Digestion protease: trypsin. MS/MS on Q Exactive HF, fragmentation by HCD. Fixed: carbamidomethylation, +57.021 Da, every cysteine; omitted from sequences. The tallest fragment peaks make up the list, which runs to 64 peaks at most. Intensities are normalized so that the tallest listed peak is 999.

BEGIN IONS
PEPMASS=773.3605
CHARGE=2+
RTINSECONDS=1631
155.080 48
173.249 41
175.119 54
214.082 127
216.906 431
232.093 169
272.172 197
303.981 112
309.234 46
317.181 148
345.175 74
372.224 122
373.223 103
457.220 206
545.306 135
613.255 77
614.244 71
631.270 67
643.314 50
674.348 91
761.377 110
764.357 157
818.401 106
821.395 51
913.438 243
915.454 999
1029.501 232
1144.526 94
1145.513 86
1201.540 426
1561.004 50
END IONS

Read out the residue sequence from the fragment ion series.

Taking the precursor at m/z 773.3605 with its charge of 2+, we get a neutral mass of 1544.706 Da.

Start at 19.018 (water plus a proton) and follow the y series from the C-terminus:
y1 175.119: +156.101 = R
y2 272.172: +97.053 = P
y3 373.223: +101.051 = T
y5 545.306: +172.083 = a gap consistent with A + T
y6 674.348: +129.042 = E
y7 761.377: +87.029 = S
y8 818.401: +57.024 = G
y9 915.454: +97.053 = P
y10 1029.501: +114.047 = N
y11 1144.526: +115.025 = D
y12 1201.540: +57.014 = G
Mass difference, last y ion to MH+: 344.17 = residues left unassigned

b-ion ladder, read starting at the N-terminus, from a single proton (1.007):
b(n) 232.093: +231.086 = a gap consistent with A + C(+57.02)
b(n) 345.175: +113.082 = L/I
b(n) 631.270: +286.095 = residues left unassigned

Sequence with mass gaps: [231.086]LGDNPGSE[172.083]TPR. L is written for L/I.

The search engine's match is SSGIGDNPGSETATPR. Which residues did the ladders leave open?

The gap of 231.086 is SSG, calculated 231.086.
The gap of 172.083 is TA, calculated 172.085.
The peptide's calculated mass is 1544.707 Da.

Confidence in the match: very strong, 99%
Explained peaks: internal PG = 155.080, y1 = 175.119, b3-H2O = 214.082, b3 = 232.093, y2 = 272.172, a4 = 317.181, b4 = 345.175, y3 = 373.223, y5 = 545.306, b7-H2O = 613.255, b7-NH3 = 614.244, b7 = 631.270, y6 = 674.348, y7 = 761.377, prec-H2O^2 = 764.357, y8 = 818.401, y9 = 915.454, y10 = 1029.501, y11 = 1144.526, y12 = 1201.540